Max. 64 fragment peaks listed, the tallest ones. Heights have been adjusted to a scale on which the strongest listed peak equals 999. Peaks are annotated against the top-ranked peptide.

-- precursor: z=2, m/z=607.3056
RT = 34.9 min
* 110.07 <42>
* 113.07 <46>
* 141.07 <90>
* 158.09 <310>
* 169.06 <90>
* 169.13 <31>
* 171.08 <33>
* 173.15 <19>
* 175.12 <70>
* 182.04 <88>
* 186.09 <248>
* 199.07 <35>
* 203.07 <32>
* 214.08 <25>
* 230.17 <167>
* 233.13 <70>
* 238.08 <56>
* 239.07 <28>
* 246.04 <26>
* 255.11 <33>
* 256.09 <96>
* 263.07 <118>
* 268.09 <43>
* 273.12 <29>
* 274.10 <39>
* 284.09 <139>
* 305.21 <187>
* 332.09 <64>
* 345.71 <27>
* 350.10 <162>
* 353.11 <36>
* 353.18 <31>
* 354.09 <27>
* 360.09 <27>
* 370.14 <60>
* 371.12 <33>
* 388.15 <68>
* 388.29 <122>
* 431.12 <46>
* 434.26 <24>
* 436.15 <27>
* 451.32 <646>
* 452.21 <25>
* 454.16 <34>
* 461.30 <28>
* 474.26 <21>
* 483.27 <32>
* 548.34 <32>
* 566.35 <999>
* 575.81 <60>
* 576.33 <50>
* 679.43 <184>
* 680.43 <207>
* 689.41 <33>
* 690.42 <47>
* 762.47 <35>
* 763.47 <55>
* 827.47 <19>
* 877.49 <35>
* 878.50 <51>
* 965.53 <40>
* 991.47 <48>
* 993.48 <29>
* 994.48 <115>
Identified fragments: 451.32 is y1 +K[TMTpro] | 566.35 is y2 +D | 679.43 is y3 +I | 186.09 is b2 +NA | 273.12 is b3 +S | 388.15 is b4 +D | 548.34 is y2-H2O | 762.47 is y4-CH4SO | 877.49 is y5-CH4SO | 169.06 is b2-NH3 | 255.11 is b3-H2O | 256.09 is b3-NH3 | 370.14 is b4-H2O | 371.12 is b4-NH3 | 158.09 is a2 | 203.07 is internal SD | 263.07 is internal DM[Oxidation] | 274.10 is internal ASD | 332.09 is internal SDM[Oxidation]-H2O | 350.10 is internal SDM[Oxidation] | 305.21 is intact tag
Top candidate: NASDM[Oxidation]IDK[TMTpro] (confidence 0.99)
PTMs: oxidation on M5 and a TMTpro tag on K8
Formula: C43[13C]7H85N11[15N]2O19S
Intensity explained: 61%
Backbone bonds with an ion: 6 of 7
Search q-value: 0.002
Protein match: ATP synthase F(1) complex subunit gamma, mitochondrial (Atp5f1c, Q91VR2)
Protein's organism: Mus musculus
Stretches of unproven order: N1-A2

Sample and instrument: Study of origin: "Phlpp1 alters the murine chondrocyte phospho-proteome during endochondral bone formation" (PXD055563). Sample organism: Mus musculus. Sample details: material: chondrocytes; extract: total protein (unenriched); fraction: 06. The digesting enzyme was trypsin. The mass spectrometer was Orbitrap Fusion Lumos.